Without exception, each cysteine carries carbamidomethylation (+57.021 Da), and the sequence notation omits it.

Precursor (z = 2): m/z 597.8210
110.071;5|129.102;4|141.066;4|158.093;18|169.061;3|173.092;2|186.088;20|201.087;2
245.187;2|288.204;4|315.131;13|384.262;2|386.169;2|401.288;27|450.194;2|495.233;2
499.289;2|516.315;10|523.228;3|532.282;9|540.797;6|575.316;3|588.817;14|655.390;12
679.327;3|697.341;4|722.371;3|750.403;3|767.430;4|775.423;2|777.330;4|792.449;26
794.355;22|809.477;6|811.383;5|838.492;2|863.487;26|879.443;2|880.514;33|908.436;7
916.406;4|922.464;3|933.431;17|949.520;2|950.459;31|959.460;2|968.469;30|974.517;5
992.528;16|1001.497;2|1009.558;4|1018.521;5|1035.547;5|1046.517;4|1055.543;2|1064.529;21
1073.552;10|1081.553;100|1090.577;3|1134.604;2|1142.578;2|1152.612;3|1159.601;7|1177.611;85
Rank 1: NAEAHRDRIL (99%)
Formula: C49H83N19O16
Mass error: +0.8 ppm
Explained intensity: 49%
Bond coverage: 8 of 9
Organism: Caenorhabditis elegans
Observed mass: 1193.627 Da
Ion assignments: 110.071 imm. H; 158.093 a(2); 169.061 b(2)-17; 173.092 internal AE-28; 186.088 b(2); 201.087 internal AE; 245.187 y(2); 315.131 b(3); 384.262 y(3)-17; 386.169 b(4); 401.288 y(3); 495.233 a(5); 499.289 y(4)-17; 516.315 y(4); 523.228 b(5); 540.797 y(9)^2; 588.817 precursor-18^2; 655.390 y(5)-17; 679.327 b(6); 777.330 b(7)-17; 792.449 y(6)-17; 794.355 b(7); 809.477 y(6); 863.487 y(7)-17; 880.514 y(7); 922.464 a(8); 933.431 b(8)-17; 950.459 b(8); 992.528 y(8)-17; 1009.558 y(8); 1046.517 b(9)-17

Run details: Taxonomy: Caenorhabditis elegans. The sample: strain: syp-4::ha(ie29); gfp::cosa-1(meIs8); genotype: HA-tagged SYP-4, GFP-tagged COSA-1; material: meiotic nuclei from germline; time: young adult (48 hours after L1); medium: peptone-enriched nematode growth medium with E. coli OP50; treatment: bait: anti-HA antibody (SYP-4::HA); extract: anti-HA immunoprecipitation, in-gel digestion. Protease used: chymotrypsin.